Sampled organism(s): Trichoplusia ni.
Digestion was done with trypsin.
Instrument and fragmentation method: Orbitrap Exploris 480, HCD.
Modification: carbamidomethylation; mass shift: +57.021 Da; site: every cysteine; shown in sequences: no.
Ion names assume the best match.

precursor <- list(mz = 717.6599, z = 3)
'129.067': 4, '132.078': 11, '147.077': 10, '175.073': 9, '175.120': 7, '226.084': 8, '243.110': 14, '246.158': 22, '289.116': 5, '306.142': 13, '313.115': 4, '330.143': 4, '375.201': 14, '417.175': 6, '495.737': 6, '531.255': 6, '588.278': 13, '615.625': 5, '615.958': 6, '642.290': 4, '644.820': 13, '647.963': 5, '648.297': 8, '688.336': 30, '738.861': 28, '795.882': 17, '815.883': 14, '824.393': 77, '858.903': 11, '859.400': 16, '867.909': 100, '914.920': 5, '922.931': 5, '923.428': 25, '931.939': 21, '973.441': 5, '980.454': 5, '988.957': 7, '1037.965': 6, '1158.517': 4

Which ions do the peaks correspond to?
175.120 -> y1 +R; 246.158 -> y2 +A; 375.201 -> y3 +E; 495.737 -> y9²⁺; 531.255 -> y10²⁺ +A; 588.278 -> y11²⁺ +N; 644.820 -> y12²⁺ +L; 688.336 -> y13²⁺ +S; 738.861 -> y14²⁺ +T; 795.882 -> y15²⁺ +N; 824.393 -> y16²⁺ +G; 867.909 -> y17²⁺ +S; 931.939 -> y18²⁺ +Q; 988.957 -> y19²⁺ +N; 175.073 -> b2 +SS; 289.116 -> b3 +N; 417.175 -> b4 +Q; 973.441 -> y9-NH3; 1158.517 -> y11-NH3; 815.883 -> y16-NH3²⁺; 858.903 -> y17-H2O²⁺; 859.400 -> y17-NH3²⁺; 922.931 -> y18-H2O²⁺; 923.428 -> y18-NH3²⁺; 980.454 -> y19-NH3²⁺; 147.077 -> a2; 129.067 -> int(GA); 243.110 -> int(NQ); 330.143 -> int(SNQ)

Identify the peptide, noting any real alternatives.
{"SSNQSGNTSLNASGAERDEAR": 0.99}

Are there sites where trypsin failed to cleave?
1, located after R17.

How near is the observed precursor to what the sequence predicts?
The computed m/z is 717.6601; the error is therefore -0.3 ppm.